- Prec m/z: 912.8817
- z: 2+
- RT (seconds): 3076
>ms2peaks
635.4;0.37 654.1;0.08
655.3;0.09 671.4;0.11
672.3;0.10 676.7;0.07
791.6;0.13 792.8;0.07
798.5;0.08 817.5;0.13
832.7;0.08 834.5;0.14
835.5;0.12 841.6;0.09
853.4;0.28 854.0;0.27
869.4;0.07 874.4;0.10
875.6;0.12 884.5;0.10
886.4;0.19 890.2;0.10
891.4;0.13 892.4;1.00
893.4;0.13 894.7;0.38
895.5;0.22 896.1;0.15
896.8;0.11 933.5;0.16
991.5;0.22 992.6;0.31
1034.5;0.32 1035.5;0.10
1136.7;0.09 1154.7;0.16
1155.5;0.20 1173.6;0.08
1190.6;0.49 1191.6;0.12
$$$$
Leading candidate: YDNDYYVTGVNESNAT
Reliability: probable
Molecular formula: C78H109N19O32
Theoretical neutral mass: 1823.7486 Da
Backbone bonds with an ion: 5 of 15
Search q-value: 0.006
Protein: LPXTG-motif cell wall anchor domain-containing protein/fimbrial isopeptide formation D2 domain-containing protein (SAMN02745229_01516, A0A1M5YIL5)
Protein positions: 99-114
Protein's organism: Butyrivibrio fibrisolvens
Fragment annotation:
y6 635.4
y8 791.6
y9 892.4
y10 991.5
y11 1154.7
b5 671.4
b6 834.5
b7 933.5
b8 1034.5
b10 1190.6
b6-NH3 817.5
b10-NH3 1173.6
y9 M+1 893.4
b8 M+1 1035.5
b10 M+1 1191.6

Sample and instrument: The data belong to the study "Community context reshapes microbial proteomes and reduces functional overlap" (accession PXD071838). The peptides result from digestion with trypsin. The experiment used CID for fragmentation. Expect fragment mass errors of up to 0.5 m/z.